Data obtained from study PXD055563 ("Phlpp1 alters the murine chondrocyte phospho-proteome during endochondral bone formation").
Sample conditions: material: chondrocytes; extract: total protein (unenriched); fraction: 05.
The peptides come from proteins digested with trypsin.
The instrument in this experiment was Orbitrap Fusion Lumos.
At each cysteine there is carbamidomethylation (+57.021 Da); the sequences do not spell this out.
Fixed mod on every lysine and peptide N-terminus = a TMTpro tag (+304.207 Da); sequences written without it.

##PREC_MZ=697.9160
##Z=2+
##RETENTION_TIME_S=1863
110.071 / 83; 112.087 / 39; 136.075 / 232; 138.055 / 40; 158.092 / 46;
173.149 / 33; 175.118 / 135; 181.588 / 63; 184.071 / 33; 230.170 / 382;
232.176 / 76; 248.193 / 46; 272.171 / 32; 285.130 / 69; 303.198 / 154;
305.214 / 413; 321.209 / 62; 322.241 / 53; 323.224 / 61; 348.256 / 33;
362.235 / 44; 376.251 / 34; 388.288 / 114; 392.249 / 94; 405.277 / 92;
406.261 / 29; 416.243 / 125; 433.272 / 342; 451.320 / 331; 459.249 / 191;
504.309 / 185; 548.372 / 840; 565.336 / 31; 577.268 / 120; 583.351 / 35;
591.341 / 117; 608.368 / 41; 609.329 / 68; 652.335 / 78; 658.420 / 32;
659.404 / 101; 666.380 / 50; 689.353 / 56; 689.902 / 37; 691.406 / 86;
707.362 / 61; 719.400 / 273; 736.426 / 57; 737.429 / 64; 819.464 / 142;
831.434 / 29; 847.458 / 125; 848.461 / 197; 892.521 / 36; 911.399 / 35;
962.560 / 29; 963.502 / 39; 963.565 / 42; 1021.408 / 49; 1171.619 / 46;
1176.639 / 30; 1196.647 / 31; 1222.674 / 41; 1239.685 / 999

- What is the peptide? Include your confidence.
  QASQQPK
Confidence: near certain

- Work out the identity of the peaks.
  451.320  y(1)
548.372  y(2)
962.560  y(6)
433.272  b(1)
504.309  b(2)
591.341  b(3)
719.400  b(4)
847.458  b(5)
658.420  y(3)-H2O
659.404  y(3)-NH3
405.277  a(1)
691.406  a(4)
819.464  a(5)
305.214  whole tag

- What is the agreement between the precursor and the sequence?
  The expected m/z is 697.9160, making the error 0.0 ppm.

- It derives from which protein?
  DNA polymerase delta subunit 3 (Pold3, Q9EQ28), residues 182 to 188.